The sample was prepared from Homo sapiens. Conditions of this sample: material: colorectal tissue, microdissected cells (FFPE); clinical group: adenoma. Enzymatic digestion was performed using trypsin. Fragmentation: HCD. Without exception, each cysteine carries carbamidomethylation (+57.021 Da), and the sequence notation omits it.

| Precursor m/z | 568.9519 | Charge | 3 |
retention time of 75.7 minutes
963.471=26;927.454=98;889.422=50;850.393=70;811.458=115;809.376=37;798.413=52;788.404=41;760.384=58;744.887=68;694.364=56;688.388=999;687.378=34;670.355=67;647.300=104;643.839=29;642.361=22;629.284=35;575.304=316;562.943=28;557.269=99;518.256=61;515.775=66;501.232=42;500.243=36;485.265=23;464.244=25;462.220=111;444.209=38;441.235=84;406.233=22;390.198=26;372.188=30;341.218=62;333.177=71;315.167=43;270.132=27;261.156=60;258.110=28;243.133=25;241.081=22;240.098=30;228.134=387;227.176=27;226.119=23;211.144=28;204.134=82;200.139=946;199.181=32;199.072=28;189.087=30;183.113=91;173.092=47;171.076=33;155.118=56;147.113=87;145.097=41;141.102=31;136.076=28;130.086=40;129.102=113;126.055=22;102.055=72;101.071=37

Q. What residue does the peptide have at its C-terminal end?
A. K, lysine.

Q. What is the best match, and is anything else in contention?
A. ESTTRLQELEQENK 0.99

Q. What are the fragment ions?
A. Q immonium (101.071), a1+ (102.055), y1-H2O+ (129.102), y1-NH3+ (130.086), y1+ (147.113), a2+ (189.087), b2-H2O+ (199.072), y2+ (261.156), y3-H2O+ (372.188), y3+ (390.198), y4-H2O+ (500.243), y4-NH3+ (501.232), y4+ (518.256), b5-H2O+ (557.269), precursor-H2O+++ (562.943), y5-H2O+ (629.284), y10++ (643.839), y5+ (647.300), b6-H2O+ (670.355), y11++ (694.364), y12++ (744.887), y6+ (760.384), y13++ (788.404), b7-H2O+ (798.413), y7+ (889.422), b8-H2O+ (927.454)

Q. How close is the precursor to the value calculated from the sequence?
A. That is an error of +0.7 ppm, since the calculated m/z is 568.9515.

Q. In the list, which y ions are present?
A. y1, y2, y3, y4, y5, y6, y7, y10, y11, y12 and y13.

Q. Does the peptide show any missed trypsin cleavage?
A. Missed after R5; count 1.

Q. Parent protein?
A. A-kinase anchor protein 9 (AKAP9, Q99996), residues 2239 to 2252.